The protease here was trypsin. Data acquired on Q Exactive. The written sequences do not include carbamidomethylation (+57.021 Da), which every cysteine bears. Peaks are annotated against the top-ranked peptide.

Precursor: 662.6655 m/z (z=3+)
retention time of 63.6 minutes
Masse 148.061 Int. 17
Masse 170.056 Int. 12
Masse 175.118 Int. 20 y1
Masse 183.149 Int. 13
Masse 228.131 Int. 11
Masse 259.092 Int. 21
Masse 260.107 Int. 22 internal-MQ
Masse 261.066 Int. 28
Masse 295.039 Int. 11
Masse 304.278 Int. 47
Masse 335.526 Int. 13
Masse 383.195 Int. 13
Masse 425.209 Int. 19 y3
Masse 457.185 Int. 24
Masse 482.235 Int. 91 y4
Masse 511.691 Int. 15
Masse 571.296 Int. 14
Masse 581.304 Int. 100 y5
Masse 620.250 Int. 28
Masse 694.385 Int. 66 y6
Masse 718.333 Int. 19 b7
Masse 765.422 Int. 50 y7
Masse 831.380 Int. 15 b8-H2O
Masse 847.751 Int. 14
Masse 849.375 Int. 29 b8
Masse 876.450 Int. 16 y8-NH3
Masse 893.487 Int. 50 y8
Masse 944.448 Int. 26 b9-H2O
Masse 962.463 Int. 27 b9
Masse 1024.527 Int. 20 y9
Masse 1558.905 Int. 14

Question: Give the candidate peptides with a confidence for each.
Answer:
1. SPDAVTFMLMQAIVGSYR, probability 99%

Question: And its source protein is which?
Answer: Putative peptidase M16 family potein (TGGT1_236210, S7W617), residues 321 to 338.